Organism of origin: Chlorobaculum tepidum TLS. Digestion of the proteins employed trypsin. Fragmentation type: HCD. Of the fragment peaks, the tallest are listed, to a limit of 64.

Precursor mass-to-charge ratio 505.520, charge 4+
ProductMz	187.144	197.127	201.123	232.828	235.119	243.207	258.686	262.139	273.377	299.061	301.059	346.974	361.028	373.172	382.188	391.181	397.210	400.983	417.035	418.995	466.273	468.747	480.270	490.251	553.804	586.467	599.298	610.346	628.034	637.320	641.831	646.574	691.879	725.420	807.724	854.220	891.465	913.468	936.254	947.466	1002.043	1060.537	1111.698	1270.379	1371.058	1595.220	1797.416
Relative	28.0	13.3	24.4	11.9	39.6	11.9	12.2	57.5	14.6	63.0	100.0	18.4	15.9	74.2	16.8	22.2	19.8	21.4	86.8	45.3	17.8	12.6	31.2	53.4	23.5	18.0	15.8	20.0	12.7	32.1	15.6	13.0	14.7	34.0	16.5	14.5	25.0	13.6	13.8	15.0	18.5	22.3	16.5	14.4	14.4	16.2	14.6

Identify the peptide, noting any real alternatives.
SLKPLADPHFIYFVEDK - near certain, 99%

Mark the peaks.
201.123 = b2, 262.139 = y2, 373.172 = y3-H2O, 382.188 = int PHF, 391.181 = y3, 397.210 = int PLAD, 480.270 = b9++, 490.251 = y4, 553.804 = b10++, 599.298 = y9++, 610.346 = b11++, 637.320 = y5, 691.879 = b12++, 725.420 = b7, 913.468 = y7, 1060.537 = y8

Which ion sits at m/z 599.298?
m/z: 599.298 | Ion: y9++ | Description: the last 9 residues (HFIYFVEDK), charge 2+